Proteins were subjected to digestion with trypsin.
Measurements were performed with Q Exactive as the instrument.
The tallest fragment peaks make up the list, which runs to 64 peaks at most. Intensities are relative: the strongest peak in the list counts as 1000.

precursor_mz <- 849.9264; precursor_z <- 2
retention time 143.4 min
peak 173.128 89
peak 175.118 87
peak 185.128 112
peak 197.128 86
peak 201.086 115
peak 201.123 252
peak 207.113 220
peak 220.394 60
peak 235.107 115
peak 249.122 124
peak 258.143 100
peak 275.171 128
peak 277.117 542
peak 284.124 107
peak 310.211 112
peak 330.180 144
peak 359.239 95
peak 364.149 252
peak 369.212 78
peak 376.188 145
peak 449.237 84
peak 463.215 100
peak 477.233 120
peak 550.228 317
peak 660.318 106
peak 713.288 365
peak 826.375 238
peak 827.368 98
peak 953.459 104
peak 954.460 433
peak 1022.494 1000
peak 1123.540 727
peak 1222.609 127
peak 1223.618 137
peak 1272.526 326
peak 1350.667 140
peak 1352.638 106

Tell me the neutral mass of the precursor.
1697.838 Da, obtained as 2 × (m/z − 1.00728).

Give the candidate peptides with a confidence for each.
  LSFEVTPVIYC[+57.0215]DQK | 0.99

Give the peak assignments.
a2 173.128
internal PV 197.128
b2 201.123
internal SF-CO 207.113
internal SF 235.107
internal FE-CO 249.122
y2-NH3 258.143
y2 275.171
internal FE 277.117
internal PVI 310.211
b3-H2O 330.180
internal SFE 364.149
internal FEV 376.188
a4 449.237
internal SFEV 463.215
b4 477.233
y4 550.228
y5 713.288
y6 826.375
y8 1022.494
y9 1123.540
y10 1222.609
y10 13C 1223.618

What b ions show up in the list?
b2 and b4.